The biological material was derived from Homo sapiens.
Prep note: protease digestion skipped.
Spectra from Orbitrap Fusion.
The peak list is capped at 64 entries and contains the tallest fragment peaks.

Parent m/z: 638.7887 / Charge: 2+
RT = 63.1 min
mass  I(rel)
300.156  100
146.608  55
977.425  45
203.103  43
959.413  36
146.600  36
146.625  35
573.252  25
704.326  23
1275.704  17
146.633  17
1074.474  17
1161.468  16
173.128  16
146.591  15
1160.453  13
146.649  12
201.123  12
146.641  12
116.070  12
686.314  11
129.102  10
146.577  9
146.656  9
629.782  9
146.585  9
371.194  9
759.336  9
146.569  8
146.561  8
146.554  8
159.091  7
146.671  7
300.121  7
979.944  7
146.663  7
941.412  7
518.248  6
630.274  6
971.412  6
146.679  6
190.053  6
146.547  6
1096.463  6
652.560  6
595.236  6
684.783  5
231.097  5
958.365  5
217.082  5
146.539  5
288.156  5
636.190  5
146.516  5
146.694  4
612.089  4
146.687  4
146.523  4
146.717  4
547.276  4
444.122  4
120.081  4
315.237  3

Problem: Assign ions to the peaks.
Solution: 300.16 y3, 977.43 b9, 203.10 y2, 959.41 b9-H2O, 573.25 y6, 704.33 b6, 1074.47 b10, 173.13 a2, 201.12 b2, 686.31 b6-H2O, 629.78 precursor-H2O 2+, 371.19 y4, 759.34 y7, 159.09 imm. W, 518.25 b5, 630.27 precursor-NH3 2+, 971.41 y9-H2O, 231.10 internal-ET, 217.08 internal-SE, 288.16 b3

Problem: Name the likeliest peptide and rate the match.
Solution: SLSETWSDAPPS
Reliability: 99%
Alternative assignments: none

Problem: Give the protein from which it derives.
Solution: Protein scribble homolog (SCRIB, Q14160), residues 432 to 443.

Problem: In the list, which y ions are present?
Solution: y2, y3, y4, y6 and y7.

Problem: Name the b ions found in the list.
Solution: b2, b3, b5, b6, b9 and b10.

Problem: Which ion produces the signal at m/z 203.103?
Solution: The signal at m/z 203.103 is annotated y2: the last 2 residues (PS), charge 1+.